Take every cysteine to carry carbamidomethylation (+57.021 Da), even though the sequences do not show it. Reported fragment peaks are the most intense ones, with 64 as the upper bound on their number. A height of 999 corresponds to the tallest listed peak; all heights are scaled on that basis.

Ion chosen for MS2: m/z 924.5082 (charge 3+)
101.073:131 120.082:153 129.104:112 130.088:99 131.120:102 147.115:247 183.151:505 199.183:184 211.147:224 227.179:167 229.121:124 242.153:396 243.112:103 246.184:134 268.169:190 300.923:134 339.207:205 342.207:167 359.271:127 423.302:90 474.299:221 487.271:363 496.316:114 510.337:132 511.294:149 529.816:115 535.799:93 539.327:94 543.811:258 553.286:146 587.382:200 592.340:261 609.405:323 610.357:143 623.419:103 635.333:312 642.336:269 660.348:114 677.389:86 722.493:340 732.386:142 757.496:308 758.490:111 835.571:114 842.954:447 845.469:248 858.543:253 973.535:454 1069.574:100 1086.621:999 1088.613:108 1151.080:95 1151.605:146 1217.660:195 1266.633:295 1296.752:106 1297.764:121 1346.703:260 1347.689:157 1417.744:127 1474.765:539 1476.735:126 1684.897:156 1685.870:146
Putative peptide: no reliable match

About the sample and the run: Sample conditions: material: bacterial cells; medium: meat simulation medium; time: exponential growth phase. Proteins were cut into peptides with trypsin. Fragmentation was carried out by HCD, with Q Exactive HF-X as the instrument.